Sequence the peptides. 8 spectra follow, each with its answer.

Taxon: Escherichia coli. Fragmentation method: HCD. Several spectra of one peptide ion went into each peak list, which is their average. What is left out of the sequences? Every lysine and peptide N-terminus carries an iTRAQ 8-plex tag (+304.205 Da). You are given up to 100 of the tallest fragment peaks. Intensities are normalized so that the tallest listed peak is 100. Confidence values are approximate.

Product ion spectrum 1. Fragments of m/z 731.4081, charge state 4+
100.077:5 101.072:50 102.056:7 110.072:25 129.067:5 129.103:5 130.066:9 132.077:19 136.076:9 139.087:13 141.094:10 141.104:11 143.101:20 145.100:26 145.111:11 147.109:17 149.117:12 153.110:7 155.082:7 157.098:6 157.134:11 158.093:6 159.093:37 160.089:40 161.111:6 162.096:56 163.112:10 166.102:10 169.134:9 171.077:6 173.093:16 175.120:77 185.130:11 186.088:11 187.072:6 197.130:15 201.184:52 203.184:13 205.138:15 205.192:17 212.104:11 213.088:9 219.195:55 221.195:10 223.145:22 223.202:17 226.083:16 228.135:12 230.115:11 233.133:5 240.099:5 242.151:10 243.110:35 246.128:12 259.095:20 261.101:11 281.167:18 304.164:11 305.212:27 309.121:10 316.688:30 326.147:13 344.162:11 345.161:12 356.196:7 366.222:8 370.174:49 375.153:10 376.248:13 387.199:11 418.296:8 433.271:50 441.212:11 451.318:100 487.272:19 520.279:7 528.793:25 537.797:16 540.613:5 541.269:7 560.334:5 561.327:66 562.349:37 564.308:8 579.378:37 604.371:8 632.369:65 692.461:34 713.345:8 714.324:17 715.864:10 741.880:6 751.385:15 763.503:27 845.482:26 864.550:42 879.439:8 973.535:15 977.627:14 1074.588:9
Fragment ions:
y1 451.318
y2 579.378
y3 692.461
y4 763.503
y5 864.550
y6 977.627
b1 433.271
b2 561.327
b3 632.369
b5 845.482
b6 973.535
b7 1074.588
y2-NH3 562.349
a3 604.371
internal-NQT-H2O 326.147
internal-NQT 344.162
internal-NQL 356.196
internal-ATSD 375.153
immonium Q 101.072
whole tag 305.212
Top candidate: QQAVNQTATSDALANQLTALQK
Confidence in the match: 99%

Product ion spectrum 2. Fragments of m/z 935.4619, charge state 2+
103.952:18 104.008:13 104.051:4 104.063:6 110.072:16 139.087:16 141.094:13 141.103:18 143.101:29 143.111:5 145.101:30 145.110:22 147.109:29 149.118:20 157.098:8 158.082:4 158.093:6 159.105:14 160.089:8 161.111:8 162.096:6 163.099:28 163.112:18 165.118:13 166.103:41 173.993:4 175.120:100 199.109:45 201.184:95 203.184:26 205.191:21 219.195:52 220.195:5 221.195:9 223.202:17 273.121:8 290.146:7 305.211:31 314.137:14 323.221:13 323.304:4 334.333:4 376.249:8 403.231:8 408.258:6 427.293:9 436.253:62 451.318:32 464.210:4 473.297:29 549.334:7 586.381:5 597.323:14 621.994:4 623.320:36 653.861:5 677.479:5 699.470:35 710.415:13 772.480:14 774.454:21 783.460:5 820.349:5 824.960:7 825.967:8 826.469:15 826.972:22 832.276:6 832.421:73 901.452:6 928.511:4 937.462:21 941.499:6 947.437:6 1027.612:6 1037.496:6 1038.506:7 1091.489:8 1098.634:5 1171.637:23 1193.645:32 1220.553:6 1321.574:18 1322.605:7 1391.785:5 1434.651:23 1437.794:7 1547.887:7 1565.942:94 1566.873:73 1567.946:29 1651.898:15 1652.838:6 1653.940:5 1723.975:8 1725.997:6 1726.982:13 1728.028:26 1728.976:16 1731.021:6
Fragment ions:
y1 175.120
y2 290.146
y3 403.231
y8 832.421
y9 947.437
y11 1091.489
y12 1220.553
y13 1321.574
y14 1434.651
b1 436.253
b2 549.334
b7 1038.506
y1-NH3 158.093
y2-NH3 273.121
a1 408.258
immonium M 104.051
whole tag 305.211
Top candidate: MITEGSN[+0.9840]AASAEIDR
Confidence in the match: 99%

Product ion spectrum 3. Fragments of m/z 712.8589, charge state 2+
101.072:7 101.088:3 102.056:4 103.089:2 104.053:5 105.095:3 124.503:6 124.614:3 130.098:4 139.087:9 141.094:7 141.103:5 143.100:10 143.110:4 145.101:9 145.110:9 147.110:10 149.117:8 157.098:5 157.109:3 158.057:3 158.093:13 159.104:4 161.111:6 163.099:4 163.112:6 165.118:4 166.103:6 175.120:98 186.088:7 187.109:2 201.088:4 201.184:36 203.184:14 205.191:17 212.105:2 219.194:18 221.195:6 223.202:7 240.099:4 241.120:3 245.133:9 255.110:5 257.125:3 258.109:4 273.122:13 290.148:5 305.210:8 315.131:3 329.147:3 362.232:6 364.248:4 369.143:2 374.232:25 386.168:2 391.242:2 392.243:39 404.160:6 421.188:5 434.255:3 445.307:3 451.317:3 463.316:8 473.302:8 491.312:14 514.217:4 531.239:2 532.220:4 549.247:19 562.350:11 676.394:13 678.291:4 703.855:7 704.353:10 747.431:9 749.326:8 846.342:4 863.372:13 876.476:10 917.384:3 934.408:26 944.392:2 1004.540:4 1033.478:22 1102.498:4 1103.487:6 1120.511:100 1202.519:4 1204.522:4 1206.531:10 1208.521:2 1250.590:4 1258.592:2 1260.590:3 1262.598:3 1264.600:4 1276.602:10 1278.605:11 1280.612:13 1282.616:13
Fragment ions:
y1 175.120
y2 290.148
y3 421.188
y4 549.247
y5 678.291
y6 749.326
y7 863.372
y8 934.408
y9 1033.478
b1 392.243
b2 491.312
b3 562.350
b4 676.394
b5 747.431
b6 876.476
b7 1004.540
b9 1250.590
y1-H2O 157.109
y1-NH3 158.093
y2-NH3 273.122
y3-NH3 404.160
y4-H2O 531.239
y4-NH3 532.220
y7-NH3 846.342
y8-NH3 917.384
b2-H2O 473.302
a1 364.248
a2 463.316
precursor-H2O^2 703.855
precursor-NH3^2 704.353
internal-AN 186.088
internal-AE 201.088
internal-EQ-H2O 240.099
internal-ANA 257.125
internal-EQ 258.109
internal-NAE 315.131
internal-AEQ 329.147
internal-ANAE 386.168
immonium Q 101.072
immonium E 102.056
immonium M 104.053
whole tag 305.210
Top candidate: SVANAEQMDR
Confidence in the match: 99%

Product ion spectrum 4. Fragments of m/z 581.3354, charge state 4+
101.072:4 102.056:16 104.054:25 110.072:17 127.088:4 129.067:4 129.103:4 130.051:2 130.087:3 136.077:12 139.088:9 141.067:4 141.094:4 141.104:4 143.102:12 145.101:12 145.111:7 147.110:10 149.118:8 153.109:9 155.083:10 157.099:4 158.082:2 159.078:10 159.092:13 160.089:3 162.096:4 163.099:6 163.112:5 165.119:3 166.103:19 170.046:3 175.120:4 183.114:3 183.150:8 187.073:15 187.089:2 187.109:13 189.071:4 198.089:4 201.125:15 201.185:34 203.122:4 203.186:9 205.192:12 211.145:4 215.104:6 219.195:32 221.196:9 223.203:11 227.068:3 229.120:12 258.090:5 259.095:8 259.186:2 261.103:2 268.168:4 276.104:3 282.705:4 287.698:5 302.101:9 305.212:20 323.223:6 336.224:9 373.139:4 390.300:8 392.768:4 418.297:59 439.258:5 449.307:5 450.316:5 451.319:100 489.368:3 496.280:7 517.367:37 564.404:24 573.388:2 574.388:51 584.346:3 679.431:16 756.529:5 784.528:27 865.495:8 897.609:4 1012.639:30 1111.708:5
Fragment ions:
y1 451.319
y2 564.404
y2^2 282.705
y3 679.431
y5 865.495
b1 418.297
b2 517.367
b3 574.388
b5 784.528
b6 897.609
b7 1012.639
b8 1111.708
a1 390.300
a2 489.368
a5 756.529
internal-AG-CO 101.072
internal-GP-CO 127.088
internal-AG 129.067
internal-VG-CO 129.103
internal-SA-H2O 141.067
internal-GP 155.083
internal-VG 157.099
internal-SA 159.078
internal-PL-CO 183.150
internal-GE 187.073
internal-DV-CO 187.109
internal-MG 189.071
internal-ID-CO 201.125
internal-PL 211.145
internal-DV 215.104
internal-ID 229.120
internal-MGS-H2O 258.090
internal-GPL 268.168
internal-MGS 276.104
internal-GED 302.101
internal-AGED 373.139
internal-PLID 439.258
immonium E 102.056
immonium M 104.054
whole tag 305.212
Top candidate: LVGPLIDVMGSAGEDLK
Confidence in the match: 99%

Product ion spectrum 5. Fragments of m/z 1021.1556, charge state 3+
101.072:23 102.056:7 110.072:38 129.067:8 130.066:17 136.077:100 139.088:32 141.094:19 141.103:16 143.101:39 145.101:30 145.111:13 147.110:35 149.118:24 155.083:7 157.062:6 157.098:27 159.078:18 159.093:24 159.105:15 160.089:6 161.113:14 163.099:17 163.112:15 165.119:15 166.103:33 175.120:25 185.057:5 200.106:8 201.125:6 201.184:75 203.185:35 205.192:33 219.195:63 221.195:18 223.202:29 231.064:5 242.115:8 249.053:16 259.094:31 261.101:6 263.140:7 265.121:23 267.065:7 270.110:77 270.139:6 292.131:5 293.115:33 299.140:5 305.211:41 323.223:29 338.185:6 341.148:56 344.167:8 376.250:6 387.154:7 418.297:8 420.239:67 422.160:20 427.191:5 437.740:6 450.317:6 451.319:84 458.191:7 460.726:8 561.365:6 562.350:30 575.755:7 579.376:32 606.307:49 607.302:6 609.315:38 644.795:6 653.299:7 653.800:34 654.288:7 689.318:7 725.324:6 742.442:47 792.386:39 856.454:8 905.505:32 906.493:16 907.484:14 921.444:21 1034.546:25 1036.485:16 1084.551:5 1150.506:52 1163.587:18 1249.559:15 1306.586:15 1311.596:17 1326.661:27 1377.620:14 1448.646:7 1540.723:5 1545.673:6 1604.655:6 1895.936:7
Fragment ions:
y1 451.319
y2 579.376
y3 742.442
y4 905.505
y5 1034.546
y6 1163.587
y7 1326.661
b1 420.239
b3 606.307
b4 792.386
b7 1150.506
b8 1249.559
b9 1306.586
b10 1377.620
b11 1448.646
y2-H2O 561.365
y2-NH3 562.350
internal-GAA 200.106
internal-N[+0.9840]DVG 387.154
internal-YEE 422.160
internal-QN[+0.9840]DV 458.191
immonium Q 101.072
immonium E 102.056
immonium Y 136.077
immonium W 159.093
whole tag 305.211
b3 isotope 607.302
Top candidate: N[+0.9840]GEWQN[+0.9840]DVGAASSIYEEYYQK
Confidence in the match: 99%

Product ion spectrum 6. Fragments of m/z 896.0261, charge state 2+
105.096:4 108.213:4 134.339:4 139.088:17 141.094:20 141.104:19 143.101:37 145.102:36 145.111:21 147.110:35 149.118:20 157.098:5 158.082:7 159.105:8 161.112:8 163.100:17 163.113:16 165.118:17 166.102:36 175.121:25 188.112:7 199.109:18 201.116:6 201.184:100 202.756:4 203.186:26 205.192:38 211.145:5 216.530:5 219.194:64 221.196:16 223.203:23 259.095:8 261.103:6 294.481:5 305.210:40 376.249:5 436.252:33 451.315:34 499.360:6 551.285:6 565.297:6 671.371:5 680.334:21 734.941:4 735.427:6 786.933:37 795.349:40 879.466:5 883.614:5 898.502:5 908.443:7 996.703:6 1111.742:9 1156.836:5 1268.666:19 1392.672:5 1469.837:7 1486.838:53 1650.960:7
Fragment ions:
y1 451.315
y2 883.614
y3 996.703
y4 1111.742
b1 436.252
b2 565.297
b3 680.334
b4 795.349
b5 908.443
whole tag 305.210
Top candidate: MEDDIKK
Confidence in the match: 99%

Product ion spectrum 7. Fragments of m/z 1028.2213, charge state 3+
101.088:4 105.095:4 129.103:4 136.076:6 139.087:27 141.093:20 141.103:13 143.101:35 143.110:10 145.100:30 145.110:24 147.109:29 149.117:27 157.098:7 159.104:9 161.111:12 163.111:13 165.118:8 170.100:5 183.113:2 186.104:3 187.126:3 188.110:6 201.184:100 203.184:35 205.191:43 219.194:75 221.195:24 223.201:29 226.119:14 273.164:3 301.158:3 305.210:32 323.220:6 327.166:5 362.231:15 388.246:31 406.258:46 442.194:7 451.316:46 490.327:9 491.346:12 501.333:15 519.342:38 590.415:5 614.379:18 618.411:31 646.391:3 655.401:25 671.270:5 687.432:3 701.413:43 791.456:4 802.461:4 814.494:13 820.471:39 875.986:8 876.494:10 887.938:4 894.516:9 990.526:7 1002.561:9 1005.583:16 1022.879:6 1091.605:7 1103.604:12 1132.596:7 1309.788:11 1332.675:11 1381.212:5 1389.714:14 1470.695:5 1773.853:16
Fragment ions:
y1 451.316
y2 614.379
y3 701.413
y4 814.494
y6 1002.561
y7 1103.604
y9 1332.675
y13 1773.853
b1 406.258
b2 519.342
b3 618.411
b5 820.471
b7 1309.788
b7^2 655.401
b11^2 875.986
b13^2 990.526
b2-H2O 501.333
b4-H2O 687.432
b5-H2O 802.461
b7-H2O^2 646.391
a2 491.346
a3 590.415
internal-PQT 327.166
internal-PQTD 442.194
internal-PQTDND 671.270
immonium Y 136.076
whole tag 305.210
b11^2 isotope 876.494
Top candidate: TIVSDGKPQTDNDTGMISYK
Confidence in the match: 99%

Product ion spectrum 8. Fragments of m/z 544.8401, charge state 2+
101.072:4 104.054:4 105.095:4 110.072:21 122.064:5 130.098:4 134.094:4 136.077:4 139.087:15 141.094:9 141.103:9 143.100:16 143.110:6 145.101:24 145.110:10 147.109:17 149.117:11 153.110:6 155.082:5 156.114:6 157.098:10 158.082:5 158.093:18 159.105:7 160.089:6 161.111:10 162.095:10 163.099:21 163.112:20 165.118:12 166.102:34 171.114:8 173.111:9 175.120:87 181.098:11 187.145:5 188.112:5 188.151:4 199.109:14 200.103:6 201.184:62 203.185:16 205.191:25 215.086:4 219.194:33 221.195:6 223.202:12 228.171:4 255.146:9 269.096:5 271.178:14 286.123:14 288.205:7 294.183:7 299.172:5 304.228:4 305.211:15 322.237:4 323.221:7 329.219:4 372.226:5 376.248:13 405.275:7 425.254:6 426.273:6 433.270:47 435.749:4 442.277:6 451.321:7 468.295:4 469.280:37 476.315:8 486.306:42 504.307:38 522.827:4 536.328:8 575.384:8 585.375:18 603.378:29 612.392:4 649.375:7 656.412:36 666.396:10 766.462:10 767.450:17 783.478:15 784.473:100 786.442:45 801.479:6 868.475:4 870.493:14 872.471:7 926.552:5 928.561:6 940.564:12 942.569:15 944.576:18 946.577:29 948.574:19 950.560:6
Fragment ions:
y1 175.120
y2 288.205
y4 486.306
y5 585.375
y6 656.412
b1 433.270
b2 504.307
b3 603.378
b5 801.479
y1-NH3 158.093
y2-NH3 271.178
y3-NH3 372.226
y4-H2O 468.295
y4-NH3 469.280
b5-H2O 783.478
a1 405.275
a2 476.315
a3 575.384
precursor-NH3^2 536.328
immonium Q 101.072
whole tag 305.211
Top candidate: QAVPTLR
Confidence in the match: 98%